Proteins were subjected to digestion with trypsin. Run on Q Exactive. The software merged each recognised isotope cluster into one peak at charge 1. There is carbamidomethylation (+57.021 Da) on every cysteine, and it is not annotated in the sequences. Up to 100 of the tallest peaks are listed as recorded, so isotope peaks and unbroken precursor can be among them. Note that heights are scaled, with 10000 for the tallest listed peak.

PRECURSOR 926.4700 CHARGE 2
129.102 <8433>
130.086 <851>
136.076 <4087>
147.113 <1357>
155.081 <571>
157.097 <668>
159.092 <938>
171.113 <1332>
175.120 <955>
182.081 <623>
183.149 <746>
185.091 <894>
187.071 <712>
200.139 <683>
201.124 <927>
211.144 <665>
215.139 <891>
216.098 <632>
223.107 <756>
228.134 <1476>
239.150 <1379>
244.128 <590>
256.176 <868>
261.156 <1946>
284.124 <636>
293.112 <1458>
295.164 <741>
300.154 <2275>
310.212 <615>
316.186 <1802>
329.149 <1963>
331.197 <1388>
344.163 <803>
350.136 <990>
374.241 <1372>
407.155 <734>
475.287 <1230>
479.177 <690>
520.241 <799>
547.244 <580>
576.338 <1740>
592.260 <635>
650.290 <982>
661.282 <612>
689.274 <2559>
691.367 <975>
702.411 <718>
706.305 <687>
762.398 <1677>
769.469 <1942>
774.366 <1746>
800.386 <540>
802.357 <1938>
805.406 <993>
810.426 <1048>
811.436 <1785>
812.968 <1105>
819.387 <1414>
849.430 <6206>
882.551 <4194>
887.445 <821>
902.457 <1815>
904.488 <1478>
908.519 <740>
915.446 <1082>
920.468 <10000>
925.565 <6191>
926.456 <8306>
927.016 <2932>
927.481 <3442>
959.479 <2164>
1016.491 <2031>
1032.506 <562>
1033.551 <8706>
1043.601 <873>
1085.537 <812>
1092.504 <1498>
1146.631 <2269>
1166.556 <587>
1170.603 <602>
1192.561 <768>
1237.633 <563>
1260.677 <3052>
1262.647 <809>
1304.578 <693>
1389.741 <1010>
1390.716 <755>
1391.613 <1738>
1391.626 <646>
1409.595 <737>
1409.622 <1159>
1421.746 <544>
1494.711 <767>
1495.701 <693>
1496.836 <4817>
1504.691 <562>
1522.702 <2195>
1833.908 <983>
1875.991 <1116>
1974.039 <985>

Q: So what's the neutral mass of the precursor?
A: 1850.925 Da, obtained as 2 × (m/z − 1.00728).

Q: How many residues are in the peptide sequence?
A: Peptide length = 17 residues.

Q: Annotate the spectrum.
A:
  147.113 y_1 +K
  261.156 y_2 +N
  374.241 y_3 +L
  475.287 y_4 +T
  576.338 y_5 +T
  691.367 y_6 +D
  762.398 y_7 +A
  849.430 y_8 +S
  920.468 y_9 +A
  1033.551 y_10 +L
  1146.631 y_11 +L
  1260.677 y_12 +N
  171.113 b_2 +LG
  300.154 b_3 +E
  592.260 b_5 +YE
  706.305 b_6 +N
  819.387 b_7 +L
  129.102 y_1-H2O
  130.086 y_1-NH3
  244.128 y_2-NH3
  902.457 y_9-H2O
  689.274 b_6-NH3
  802.357 b_7-NH3
  915.446 b_8-NH3
  187.071 internal-GE
  200.139 internal-NL-CO
  215.139 internal-TL
  228.134 internal-NL
  293.112 internal-EY
  316.186 internal-TTL
  350.136 internal-GEY
  407.155 internal-YEN
  479.177 internal-GEYE
  520.241 internal-YENL
  136.076 imm. Y

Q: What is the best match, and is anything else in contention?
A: {"LGEYENLLASADTTLNK": "confident"}

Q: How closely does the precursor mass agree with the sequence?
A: We calculate m/z 926.4704, so the error is -0.4 ppm.

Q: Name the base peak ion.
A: The signal at m/z 920.468 is annotated y_9: the last 9 residues (ASADTTLNK), charge 1+.

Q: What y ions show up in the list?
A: y1, y2, y3, y4, y5, y6, y7, y8, y9, y10, y11 and y12.

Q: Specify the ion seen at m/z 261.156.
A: m/z: 261.156 | Ion: y_2 | Description: the last 2 residues (NK), charge 1+